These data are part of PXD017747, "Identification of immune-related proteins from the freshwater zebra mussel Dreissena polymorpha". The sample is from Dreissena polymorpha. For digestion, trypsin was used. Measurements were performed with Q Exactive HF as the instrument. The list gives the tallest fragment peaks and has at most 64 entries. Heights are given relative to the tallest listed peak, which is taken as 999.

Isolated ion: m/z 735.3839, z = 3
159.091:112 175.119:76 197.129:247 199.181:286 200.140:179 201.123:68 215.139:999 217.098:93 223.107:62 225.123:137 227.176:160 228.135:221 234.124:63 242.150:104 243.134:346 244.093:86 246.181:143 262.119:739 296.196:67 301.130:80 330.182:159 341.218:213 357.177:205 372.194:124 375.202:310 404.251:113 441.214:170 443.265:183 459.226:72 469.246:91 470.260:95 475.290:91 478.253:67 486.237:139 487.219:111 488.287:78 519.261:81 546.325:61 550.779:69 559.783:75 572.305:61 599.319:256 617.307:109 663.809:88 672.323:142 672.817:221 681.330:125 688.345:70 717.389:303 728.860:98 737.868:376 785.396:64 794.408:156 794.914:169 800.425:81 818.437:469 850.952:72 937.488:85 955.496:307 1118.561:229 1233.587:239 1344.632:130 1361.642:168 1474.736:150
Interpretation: ELFNLIIQDYHTGNAAGTVK (very strong)
PTMs: none
Chemical formula: C99H154N26O31
Calculated monoisotopic mass: 2203.1273 Da
Error: +1.2 ppm
Share of listed intensity explained: 83%
Backbone bonds with an ion: 14 of 19
Taxon: Dreissena polymorpha
Precursor neutral mass: 2203.130 Da
Residues whose order the peaks leave open: E1-L2, F3-N4, G13-N14, G17-T18, V19-K20
Assignments:
mz,ion
199.181,int LI-CO
200.140,int NL-CO
201.123,int TV
215.139,a(2)
225.123,b(2)-H2O
227.176,int LI
228.135,int NL
234.124,int FN-CO
242.150,int IQ
243.134,b(2)
244.093,int QD
246.181,y(2)
262.119,int FN
301.130,int YH
341.218,int NLI
357.177,int IQD
372.194,b(3)-H2O
375.202,int LFN
404.251,y(4)
469.246,y(10)-H2O++
470.260,int IIQD
475.290,y(5)
478.253,y(10)++
486.237,b(4)-H2O
487.219,b(4)-NH3
488.287,int LFNL
546.325,y(6)
550.779,y(11)-H2O++
559.783,y(11)++
599.319,b(5)-H2O
672.323,y(13)-H2O++
672.817,y(13)-NH3++
681.330,y(13)++
717.389,y(8)
728.860,y(14)-H2O++
737.868,y(14)++
794.408,y(15)++
794.914,y(15)++ iso1
800.425,y(9)-H2O
818.437,y(9)
850.952,y(16)++
937.488,y(10)-H2O
955.496,y(10)
1118.561,y(11)
1233.587,y(12)
1361.642,y(13)
1474.736,y(14)